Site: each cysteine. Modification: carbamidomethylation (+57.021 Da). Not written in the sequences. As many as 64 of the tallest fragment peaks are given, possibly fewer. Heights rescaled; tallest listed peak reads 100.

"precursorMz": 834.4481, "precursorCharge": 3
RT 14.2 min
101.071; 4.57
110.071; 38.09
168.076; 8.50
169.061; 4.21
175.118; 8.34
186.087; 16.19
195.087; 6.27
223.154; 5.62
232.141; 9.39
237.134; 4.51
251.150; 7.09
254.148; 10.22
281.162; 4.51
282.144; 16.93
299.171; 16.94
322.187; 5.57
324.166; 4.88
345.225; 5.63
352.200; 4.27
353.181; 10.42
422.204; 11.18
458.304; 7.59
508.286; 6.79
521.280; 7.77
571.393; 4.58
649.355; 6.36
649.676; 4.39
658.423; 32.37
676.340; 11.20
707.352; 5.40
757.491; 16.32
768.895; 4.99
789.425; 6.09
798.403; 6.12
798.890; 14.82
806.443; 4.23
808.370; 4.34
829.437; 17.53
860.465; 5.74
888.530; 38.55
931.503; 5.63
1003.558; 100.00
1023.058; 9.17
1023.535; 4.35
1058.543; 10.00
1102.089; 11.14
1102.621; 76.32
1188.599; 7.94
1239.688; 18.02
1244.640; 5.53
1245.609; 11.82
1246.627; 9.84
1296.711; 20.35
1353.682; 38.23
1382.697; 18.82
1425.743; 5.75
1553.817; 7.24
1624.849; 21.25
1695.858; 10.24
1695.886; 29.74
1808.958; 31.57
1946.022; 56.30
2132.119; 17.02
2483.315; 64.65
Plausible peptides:
1. QGIASVHLAAQEGHVDMVSLLLGR (high, 99%)
Modified residues: none; Calculated monoisotopic mass: 2500.3220 Da; Explained intensity: 79%; Measured neutral mass: 2500.322 Da; Stretches of unproven order: Q1-G2
Explained peaks:
- a1, 101.071
- imm H, 110.071
- b2-H2O, 168.076
- b2-NH3, 169.061
- y1, 175.118
- b2, 186.087
- int. GH, 195.087
- int. HL-CO, 223.154
- y2, 232.141
- int. VH, 237.134
- int. HL, 251.150
- b3-H2O, 281.162
- b3-NH3, 282.144
- b3, 299.171
- int. HLA, 322.187
- int. SVH, 324.166
- y3, 345.225
- b4-H2O, 352.200
- b4-NH3, 353.181
- y4, 458.304
- y5, 571.393
- y6, 658.423
- b7-NH3, 676.340
- y7, 757.491
- y14-NH3²⁺, 768.895
- b8-NH3, 789.425
- b16-H2O²⁺, 798.403
- b16-NH3²⁺, 798.890
- b8, 806.443
- b9-NH3, 860.465
- y8, 888.530
- b10-NH3, 931.503
- y9, 1003.558
- y19²⁺, 1023.058
- y21²⁺, 1102.089
- y10, 1102.621
- b12-NH3, 1188.599
- y11, 1239.688
- b13-H2O, 1244.640
- b13-NH3, 1245.609
- y12, 1296.711
- b14-NH3, 1382.697
- y13, 1425.743
- y14, 1553.817
- y15, 1624.849
- y16, 1695.886
- y17, 1808.958
- y18, 1946.022
- y20, 2132.119

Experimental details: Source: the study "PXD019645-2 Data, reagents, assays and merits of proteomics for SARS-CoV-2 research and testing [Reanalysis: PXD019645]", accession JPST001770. Peptides were produced with trypsin as the protease. Which instrument? Orbitrap Fusion Lumos.